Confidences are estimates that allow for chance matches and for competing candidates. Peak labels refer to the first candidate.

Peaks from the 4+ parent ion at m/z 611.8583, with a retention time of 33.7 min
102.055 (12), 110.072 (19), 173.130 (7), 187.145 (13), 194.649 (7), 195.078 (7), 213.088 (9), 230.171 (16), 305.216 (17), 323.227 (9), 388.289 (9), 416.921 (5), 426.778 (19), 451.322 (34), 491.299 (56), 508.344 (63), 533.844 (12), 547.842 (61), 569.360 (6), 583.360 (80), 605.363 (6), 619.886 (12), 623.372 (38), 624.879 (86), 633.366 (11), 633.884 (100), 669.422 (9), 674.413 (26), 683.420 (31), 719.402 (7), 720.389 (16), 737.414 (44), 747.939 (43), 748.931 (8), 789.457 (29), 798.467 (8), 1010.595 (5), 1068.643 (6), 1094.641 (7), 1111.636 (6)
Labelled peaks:
y1	451.322
y2	508.344
b2^2+	426.778
b3^2+	491.299
b4^2+	547.842
b5^2+	583.360
b6^2+	633.884
b7^2+	683.420
b8^2+	747.939
b9^2+	798.467
y3-NH3	605.363
y4-NH3	719.402
b6-H2O^2+	624.879
b7-H2O^2+	674.413
b9-H2O^2+	789.457
imm(E)	102.055
intact tag	305.216
Sequences that fit:
  [+304.2071]-K[+304.2071]DEIATVETINNGK[+304.2071] [90%]
Chemical formula: C88[13C]21H185N21[15N]6O34 | Calculated mass: 2443.4104 Da | Matched intensity: 71% | From protein: 4-trimethylaminobutyraldehyde dehydrogenase (Aldh9a1, Q9JLJ2) | Position in protein: 88-101 | Precursor neutral mass: 2443.404 Da | Order not fixed by the main ion series: K1-D2, I10-N12

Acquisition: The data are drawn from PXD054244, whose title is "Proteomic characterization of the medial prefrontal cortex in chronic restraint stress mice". Material from Mus musculus was analysed. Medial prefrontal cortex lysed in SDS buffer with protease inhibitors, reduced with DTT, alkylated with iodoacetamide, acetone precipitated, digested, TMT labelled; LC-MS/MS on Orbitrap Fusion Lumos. The sample: material: medial prefrontal cortex. Proteolytic enzyme: trypsin. Tandem mass spectra were obtained on Orbitrap Fusion Lumos.